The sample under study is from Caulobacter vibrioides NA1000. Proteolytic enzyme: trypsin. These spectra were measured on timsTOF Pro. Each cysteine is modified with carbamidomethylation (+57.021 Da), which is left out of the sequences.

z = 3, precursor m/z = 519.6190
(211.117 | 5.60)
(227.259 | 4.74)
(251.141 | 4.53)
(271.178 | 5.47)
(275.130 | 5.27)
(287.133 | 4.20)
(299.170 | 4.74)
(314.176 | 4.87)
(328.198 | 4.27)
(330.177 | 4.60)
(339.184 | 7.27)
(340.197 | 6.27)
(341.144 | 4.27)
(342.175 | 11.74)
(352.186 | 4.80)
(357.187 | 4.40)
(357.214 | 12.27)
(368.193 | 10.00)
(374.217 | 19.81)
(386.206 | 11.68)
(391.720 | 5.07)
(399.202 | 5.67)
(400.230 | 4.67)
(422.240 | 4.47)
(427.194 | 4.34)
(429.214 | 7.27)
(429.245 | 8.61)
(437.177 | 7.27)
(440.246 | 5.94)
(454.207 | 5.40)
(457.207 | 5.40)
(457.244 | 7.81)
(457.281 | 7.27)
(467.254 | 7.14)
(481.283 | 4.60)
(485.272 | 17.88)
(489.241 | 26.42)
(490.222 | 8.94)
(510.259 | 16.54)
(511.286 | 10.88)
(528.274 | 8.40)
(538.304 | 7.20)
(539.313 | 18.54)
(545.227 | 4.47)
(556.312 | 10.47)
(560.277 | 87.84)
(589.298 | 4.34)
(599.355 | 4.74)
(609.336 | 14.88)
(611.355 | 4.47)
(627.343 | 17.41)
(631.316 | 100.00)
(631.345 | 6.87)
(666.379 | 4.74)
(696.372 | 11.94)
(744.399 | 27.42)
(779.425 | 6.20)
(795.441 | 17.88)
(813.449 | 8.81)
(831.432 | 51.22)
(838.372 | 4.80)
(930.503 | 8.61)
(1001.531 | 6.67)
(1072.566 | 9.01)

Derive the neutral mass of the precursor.
Subtract 1.00728 from the m/z and multiply the result by 3: 1555.835 Da.

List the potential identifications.
#1 VSAAGVAAVSLAADQAR [firm, 99%]

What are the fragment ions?
  374.217 y3
  489.241 y4
  560.277 y5
  631.316 y6
  744.399 y7
  831.432 y8
  930.503 y9
  1001.531 y10
  1072.566 y11
  386.206 b5
  485.272 b6
  556.312 b7
  627.343 b8
  813.449 b10
  357.187 y3-NH3
  457.244 y9-NH3²⁺
  528.274 y11-NH3²⁺
  368.193 b5-H2O
  467.254 b6-H2O
  538.304 b7-H2O
  609.336 b8-H2O
  795.441 b10-H2O
  599.355 a8
  287.133 SAAG internal
  299.170 AAGV internal